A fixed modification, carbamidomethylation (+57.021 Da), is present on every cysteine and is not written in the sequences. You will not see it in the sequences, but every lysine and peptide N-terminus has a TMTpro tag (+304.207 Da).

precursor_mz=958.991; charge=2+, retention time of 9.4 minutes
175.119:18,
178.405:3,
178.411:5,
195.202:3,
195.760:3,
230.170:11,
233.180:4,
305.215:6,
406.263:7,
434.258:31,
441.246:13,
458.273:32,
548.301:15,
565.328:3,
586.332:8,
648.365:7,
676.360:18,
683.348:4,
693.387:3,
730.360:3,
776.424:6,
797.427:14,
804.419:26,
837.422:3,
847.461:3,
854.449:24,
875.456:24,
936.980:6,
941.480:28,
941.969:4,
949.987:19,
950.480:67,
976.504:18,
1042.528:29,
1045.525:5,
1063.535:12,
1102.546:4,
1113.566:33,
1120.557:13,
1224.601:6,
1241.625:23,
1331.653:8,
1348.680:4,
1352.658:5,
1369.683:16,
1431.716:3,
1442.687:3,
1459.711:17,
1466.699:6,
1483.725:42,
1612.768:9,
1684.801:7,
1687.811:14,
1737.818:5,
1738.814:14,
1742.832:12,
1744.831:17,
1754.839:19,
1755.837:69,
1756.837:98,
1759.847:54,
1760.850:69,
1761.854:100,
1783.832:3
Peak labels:
mz,ion
950.480,precursor-NH3^2+
1483.725,y14
1113.566,y11
458.273,y4
434.258,b1
1042.528,y10
941.480,y9
804.419,b4
875.456,b5
854.449,y8
1241.625,y12
949.987,precursor-H2O^2+
676.360,b3
976.504,b6
175.119,y1
1459.711,b11
1369.683,y13
548.301,b2
797.427,y7
1120.557,b8
441.246,y4-NH3
1063.535,b7
586.332,y5
1331.653,b10
406.263,a1
648.365,a3
1466.699,y14-NH3
305.215,tag ion
776.424,a4
1224.601,y12-NH3
1045.525,b7-H2O
1352.658,y13-NH3
683.348,y6-NH3
1102.546,b8-H2O
1442.687,b11-NH3
837.422,y8-NH3
1431.716,a11
847.461,a5
ID: ENQQATSGPNQPSVR
Confidence: confident
Mods: only the fixed ones
Molecular formula: C72[13C]7H130N24[15N]2O29
Protein: Y-box-binding protein 3 (YBX3, P16989)
Location: 312-326
Measured neutral mass: 1915.967 Da
Order taken from the database: P9-N10, P12-V14

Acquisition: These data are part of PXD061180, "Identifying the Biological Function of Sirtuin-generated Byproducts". organism=Homo sapiens. The proteins were cleaved with trypsin. Instrument: Orbitrap Fusion Lumos; fragmentation: HCD.